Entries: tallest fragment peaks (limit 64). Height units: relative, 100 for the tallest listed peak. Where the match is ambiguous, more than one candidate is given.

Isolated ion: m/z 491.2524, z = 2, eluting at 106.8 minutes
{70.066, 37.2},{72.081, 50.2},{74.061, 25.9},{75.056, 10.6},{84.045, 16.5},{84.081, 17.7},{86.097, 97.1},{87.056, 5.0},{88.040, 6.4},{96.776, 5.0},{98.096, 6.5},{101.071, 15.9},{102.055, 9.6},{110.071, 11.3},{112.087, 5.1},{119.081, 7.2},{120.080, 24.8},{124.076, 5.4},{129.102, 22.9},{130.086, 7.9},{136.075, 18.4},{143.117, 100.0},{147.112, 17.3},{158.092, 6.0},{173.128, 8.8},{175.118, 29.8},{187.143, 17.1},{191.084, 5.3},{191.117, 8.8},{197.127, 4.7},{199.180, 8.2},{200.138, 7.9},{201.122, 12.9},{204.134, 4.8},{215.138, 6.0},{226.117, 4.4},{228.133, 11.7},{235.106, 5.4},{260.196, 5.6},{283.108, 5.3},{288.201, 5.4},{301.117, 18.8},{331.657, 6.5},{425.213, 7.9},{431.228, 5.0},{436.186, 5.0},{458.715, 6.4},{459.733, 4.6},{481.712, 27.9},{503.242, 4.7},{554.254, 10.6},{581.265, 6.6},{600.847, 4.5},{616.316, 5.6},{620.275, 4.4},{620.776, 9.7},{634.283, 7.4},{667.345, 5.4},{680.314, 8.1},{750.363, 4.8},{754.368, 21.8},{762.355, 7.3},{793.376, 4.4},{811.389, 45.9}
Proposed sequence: (+57.02)-IGSLESYR
Estimated probability: 85%
Also possible: none of these [15%]
Theoretical neutral mass: 980.4927 Da
Precursor mass error: -2.5 ppm
Explained intensity: 46%
Cleavages seen: 6 of 7
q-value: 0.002
Residues the ladder does not order: S6-Y7
Fragment annotation:
{70.066, 37.2} "?",{72.081, 50.2} "?",{74.061, 25.9} "?",{75.056, 10.6} "?",{84.045, 16.5} "imm(E-H2O)",{84.081, 17.7} "?",{86.097, 97.1} "imm(L/I)",{87.056, 5.0} "?",{88.040, 6.4} "?",{96.776, 5.0} "?",{98.096, 6.5} "?",{101.071, 15.9} "?",{102.055, 9.6} "imm(E)",{110.071, 11.3} "?",{112.087, 5.1} "imm(R-NH3)",{119.081, 7.2} "?",{120.080, 24.8} "?",{124.076, 5.4} "?",{129.102, 22.9} "?",{130.086, 7.9} "?",{136.075, 18.4} "imm(Y)",{143.117, 100.0} "a(1)",{147.112, 17.3} "?",{158.092, 6.0} "y(1)-NH3",{173.128, 8.8} "internal-SL-CO",{175.118, 29.8} "y(1)",{187.143, 17.1} "?",{191.084, 5.3} "?",{191.117, 8.8} "?",{197.127, 4.7} "?",{199.180, 8.2} "?",{200.138, 7.9} "a(2)",{201.122, 12.9} "internal-SL",{204.134, 4.8} "?",{215.138, 6.0} "?",{226.117, 4.4} "?",{228.133, 11.7} "b(2)",{235.106, 5.4} "?",{260.196, 5.6} "?",{283.108, 5.3} "?",{288.201, 5.4} "?",{301.117, 18.8} "?",{331.657, 6.5} "?",{425.213, 7.9} "y(3)",{431.228, 5.0} "?",{436.186, 5.0} "?",{458.715, 6.4} "?",{459.733, 4.6} "?",{481.712, 27.9} "?",{503.242, 4.7} "?",{554.254, 10.6} "y(4)",{581.265, 6.6} "?",{600.847, 4.5} "?",{616.316, 5.6} "?",{620.275, 4.4} "?",{620.776, 9.7} "?",{634.283, 7.4} "?",{667.345, 5.4} "y(5)",{680.314, 8.1} "?",{750.363, 4.8} "?",{754.368, 21.8} "y(6)",{762.355, 7.3} "?",{793.376, 4.4} "y(7)-H2O",{811.389, 45.9} "y(7)"

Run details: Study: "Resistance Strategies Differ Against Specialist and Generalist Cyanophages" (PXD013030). Sample details: organism: Synechococcus; treatment: cyanophage infection. Enzymatic digestion was performed using trypsin. Mass spectrometer: Q Exactive. Fragmentation method: HCD.